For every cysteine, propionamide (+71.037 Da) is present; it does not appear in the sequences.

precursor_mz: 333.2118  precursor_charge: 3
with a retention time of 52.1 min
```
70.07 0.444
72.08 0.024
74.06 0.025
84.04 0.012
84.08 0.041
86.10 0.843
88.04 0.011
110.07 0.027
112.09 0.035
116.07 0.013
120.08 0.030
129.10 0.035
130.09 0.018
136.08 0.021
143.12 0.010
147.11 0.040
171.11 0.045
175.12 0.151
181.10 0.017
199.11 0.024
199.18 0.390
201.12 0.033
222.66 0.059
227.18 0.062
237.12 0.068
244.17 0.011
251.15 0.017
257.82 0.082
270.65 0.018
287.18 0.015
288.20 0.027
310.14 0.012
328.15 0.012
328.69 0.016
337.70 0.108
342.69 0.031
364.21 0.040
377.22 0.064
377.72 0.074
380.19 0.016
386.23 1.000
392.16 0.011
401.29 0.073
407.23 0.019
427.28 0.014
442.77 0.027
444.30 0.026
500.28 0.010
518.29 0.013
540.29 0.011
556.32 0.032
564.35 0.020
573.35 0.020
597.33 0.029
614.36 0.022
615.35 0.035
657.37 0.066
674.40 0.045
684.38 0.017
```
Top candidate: LIPTELRR, probability 99%
Formula: C44H80N14O12; Theoretical neutral mass: 996.6080 Da; Precursor error: +5.6 ppm; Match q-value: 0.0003; From protein: U3 small nucleolar ribonucleoprotein protein IMP4 (IMP4, Q96G21); Position in protein: 41-48; Species: Homo sapiens
What each peak is:
mz,ion
70.07,P immonium
74.06,T immonium
84.04,E-H2O immonium
86.10,L/I immonium
112.09,R-NH3 immonium
171.11,internal-PT-CO
175.12,y1+
181.10,internal-PT-H2O
199.11,internal-PT
199.18,a2+
222.66,y3++
227.18,b2+
257.82,y6+++
287.18,y4++
310.14,internal-PTE-H2O
328.15,internal-PTE
328.69,y5-H2O++
337.70,y5++
377.22,y6-H2O++
377.72,y6-NH3++
386.23,y6++
427.28,y3-NH3+
442.77,y7++
444.30,y3+
500.28,internal-TELR
556.32,y4-NH3+
573.35,y4+
597.33,internal-PTELR
657.37,y5-NH3+
674.40,y5+

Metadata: Derived from Homo sapiens. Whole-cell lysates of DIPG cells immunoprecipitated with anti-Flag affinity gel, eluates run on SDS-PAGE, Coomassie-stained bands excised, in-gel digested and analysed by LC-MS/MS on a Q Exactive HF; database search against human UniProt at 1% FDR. Sample conditions: material: anti-Flag immunoprecipitate from whole-cell lysate; extract: Flag affinity pull-down, SDS-PAGE gel bands. enzyme=trypsin. Spectra were recorded on Q Exactive HF using HCD fragmentation.